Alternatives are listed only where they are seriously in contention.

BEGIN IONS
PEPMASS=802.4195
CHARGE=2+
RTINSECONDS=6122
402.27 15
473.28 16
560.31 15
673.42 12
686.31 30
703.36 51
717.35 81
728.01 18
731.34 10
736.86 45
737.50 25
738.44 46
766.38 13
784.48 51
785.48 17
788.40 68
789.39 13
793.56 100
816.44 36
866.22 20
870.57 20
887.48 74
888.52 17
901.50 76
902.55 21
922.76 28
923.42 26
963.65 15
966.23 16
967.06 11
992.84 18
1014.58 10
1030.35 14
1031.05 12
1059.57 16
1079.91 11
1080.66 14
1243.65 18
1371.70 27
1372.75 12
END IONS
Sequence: FGEANAILAGDALQTL (probable)
Modifications: none
Formula: C71H114N18O24
Mass error: -0.6 ppm
Explained intensity: 57%
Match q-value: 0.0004
Organism: Escherichia coli
What each peak is: 686.31 b(7)-NH3; 703.36 b(7); 717.35 y(7); 788.40 y(8); 789.39 y(8) isotope; 793.56 precursor-H2O 2+; 816.44 b(8); 887.48 b(9); 888.52 b(9) isotope; 901.50 y(9); 902.55 y(9) isotope; 1014.58 y(10); 1059.57 b(11); 1243.65 b(13); 1371.70 b(14); 1372.75 b(14) isotope

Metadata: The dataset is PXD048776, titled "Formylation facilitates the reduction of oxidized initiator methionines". Derived from Escherichia coli. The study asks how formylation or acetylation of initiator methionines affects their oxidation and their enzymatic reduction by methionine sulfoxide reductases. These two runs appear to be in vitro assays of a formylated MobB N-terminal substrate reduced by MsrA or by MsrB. In vitro reduction of oxidized formylated substrate by MsrA or MsrB; peptides analysed on a 30 cm C18 nanoLC column with an Easy nLC-1200 coupled to an Orbitrap Fusion Lumos, positive mode, data-dependent acquisition with CID ion-trap MS2. Recorded for this sample: method: C18 nanoLC, Orbitrap Fusion Lumos, positive mode, DDA CID. Protease: trypsin. Fragmentation was carried out by CID. Fragment masses are of low resolution, good to about 0.5 m/z.